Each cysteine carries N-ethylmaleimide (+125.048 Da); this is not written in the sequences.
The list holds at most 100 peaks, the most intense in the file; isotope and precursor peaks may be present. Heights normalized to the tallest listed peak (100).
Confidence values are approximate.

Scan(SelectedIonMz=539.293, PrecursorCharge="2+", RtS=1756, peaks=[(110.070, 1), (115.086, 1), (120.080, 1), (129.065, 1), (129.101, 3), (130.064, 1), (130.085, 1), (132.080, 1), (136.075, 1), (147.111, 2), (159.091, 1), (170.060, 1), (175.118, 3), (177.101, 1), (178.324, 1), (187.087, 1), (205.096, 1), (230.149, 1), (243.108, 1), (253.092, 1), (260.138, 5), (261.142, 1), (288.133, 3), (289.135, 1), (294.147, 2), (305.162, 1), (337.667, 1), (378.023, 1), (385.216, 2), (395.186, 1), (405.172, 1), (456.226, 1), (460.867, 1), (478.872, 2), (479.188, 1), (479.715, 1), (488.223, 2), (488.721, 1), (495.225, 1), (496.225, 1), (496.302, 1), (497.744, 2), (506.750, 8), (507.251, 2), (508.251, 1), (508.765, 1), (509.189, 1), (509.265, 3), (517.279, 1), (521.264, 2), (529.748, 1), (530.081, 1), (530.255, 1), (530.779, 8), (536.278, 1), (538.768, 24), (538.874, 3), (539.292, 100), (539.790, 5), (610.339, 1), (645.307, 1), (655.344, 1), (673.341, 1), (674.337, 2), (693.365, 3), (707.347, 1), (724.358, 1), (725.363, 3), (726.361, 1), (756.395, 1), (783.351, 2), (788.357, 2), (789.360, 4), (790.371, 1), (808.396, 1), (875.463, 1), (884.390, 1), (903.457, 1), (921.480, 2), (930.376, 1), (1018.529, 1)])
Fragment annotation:
* 120.080 = immonium F
* 175.118 = y1
* 305.162 = y2-NH3
* 385.216 = b3
* 530.779 = precursor-NH3²⁺
* 539.292 = precursor²⁺
* 539.790 = precursor²⁺ M+1
* 655.344 = b6
* 693.365 = y6
* 756.395 = b7
* 808.396 = y7
* 875.463 = a8
* 903.457 = b8
* 921.480 = y8
Call: RLDAAQTFR (confident)
Mods: none
Elemental formula: C46H76N16O14
Monoisotopic mass: 1076.5727 Da
Bonds covered: 6 of 8
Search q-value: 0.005
Observed mass: 1076.571 Da
Residues whose order the peaks leave open: A4-Q6

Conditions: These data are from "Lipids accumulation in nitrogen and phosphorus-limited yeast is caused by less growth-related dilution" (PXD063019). Species listed for the study: Yarrowia lipolytica and Rhodotorula toruloides. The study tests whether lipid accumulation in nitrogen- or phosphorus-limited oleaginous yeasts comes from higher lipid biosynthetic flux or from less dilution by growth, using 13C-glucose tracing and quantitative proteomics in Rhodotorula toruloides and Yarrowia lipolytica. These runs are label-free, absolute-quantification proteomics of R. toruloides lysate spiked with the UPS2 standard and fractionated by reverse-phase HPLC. Digest: trypsin. Fragmentation type: HCD.